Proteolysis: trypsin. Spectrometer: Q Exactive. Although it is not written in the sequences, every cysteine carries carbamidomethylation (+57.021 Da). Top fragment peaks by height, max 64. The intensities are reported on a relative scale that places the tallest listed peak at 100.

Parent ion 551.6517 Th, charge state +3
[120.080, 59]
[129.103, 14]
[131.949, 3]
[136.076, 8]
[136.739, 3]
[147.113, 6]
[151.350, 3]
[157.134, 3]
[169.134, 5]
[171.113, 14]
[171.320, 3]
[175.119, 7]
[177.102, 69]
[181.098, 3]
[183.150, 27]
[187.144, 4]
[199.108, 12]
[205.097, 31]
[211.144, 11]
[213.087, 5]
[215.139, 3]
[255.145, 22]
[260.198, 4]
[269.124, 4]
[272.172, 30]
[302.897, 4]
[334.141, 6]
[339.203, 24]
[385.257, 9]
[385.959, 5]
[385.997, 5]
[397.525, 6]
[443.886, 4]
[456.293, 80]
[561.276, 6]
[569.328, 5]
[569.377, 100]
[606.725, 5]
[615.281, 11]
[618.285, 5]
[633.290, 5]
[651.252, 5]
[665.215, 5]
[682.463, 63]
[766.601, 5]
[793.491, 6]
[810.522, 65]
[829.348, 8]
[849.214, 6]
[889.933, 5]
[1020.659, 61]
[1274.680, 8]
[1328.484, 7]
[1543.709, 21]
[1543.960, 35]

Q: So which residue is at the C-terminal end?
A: R (arginine).

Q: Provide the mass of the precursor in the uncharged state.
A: 1651.933 Da, where the mass equals 3 times (m/z − 1.00728).

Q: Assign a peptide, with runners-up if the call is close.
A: GFETPTPIQILAIPR, probability 0.99

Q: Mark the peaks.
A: 569.377: y5, 456.293: y4, 177.102: a2, 810.522: y7, 682.463: y6, 1020.659: y9, 120.080: Imm-F, 205.097: b2, 272.172: y2, 183.150: int(PI-CO), 339.203: int(PIQ), 255.145: y2-NH3, 171.113: int(TP-CO), 199.108: int(TP), 211.144: int(PI), 615.281: b6-H2O, 385.257: y3, 175.119: y1, 793.491: y7-NH3, 334.141: b3, 633.290: b6, 181.098: int(TP-H2O)

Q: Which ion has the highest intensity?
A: That peak, m/z 569.377, is y5: the last 5 residues (LAIPR), charge 1+.